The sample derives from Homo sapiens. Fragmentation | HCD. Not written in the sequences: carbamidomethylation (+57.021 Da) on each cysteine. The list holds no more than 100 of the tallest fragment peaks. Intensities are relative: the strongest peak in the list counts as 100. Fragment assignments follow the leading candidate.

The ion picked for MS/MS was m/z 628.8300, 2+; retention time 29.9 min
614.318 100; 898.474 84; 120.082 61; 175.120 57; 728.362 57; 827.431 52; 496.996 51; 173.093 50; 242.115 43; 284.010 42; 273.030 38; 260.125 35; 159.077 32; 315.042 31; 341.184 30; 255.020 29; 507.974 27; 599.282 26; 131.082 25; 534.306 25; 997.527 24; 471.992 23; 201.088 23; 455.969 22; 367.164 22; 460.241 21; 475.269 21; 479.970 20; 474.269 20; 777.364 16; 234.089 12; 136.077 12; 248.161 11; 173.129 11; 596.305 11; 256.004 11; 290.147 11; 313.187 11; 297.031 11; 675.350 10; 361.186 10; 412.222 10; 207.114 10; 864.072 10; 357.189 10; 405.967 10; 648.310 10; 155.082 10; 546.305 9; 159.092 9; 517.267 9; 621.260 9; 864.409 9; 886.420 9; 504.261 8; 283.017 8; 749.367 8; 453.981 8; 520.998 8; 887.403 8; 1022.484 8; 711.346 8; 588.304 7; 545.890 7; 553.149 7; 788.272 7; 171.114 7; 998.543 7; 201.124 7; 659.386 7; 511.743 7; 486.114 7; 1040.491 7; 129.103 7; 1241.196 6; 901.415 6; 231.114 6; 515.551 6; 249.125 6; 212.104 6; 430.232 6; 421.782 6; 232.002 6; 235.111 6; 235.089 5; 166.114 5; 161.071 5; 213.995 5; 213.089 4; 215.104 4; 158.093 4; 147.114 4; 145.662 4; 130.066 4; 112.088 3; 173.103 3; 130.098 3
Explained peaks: 614.318 -> y6 | 898.474 -> y9 | 728.362 -> y7 | 827.431 -> y8 | 242.115 -> b3-H2O | 260.125 -> b3 | 159.077 -> b2 | 341.184 -> b4-H2O | 131.082 -> a2 | 997.527 -> y10 | 367.164 -> int PGPD | 460.241 -> y4 | 248.161 -> y2 | 596.305 -> y6-H2O | 412.222 -> b5-H2O | 517.267 -> y5 | 711.346 -> y7-NH3 | 129.103 -> y1-H2O | 430.232 -> b5 | 147.114 -> y1
Call: SATVAVNPGPDTK (secure)
Molecular formula: C53H89N15O20
Theoretical neutral mass: 1255.6408 Da
Share of listed intensity explained: 37%
Bond coverage: 10 of 12
Protein match: Beta-crystallin B1 (CRYBB1, P53674)
Residues: 10-22
Organism: Homo sapiens
Measured neutral mass: 1255.645 Da
Residues the ladder does not order: S1-A2, P10-D11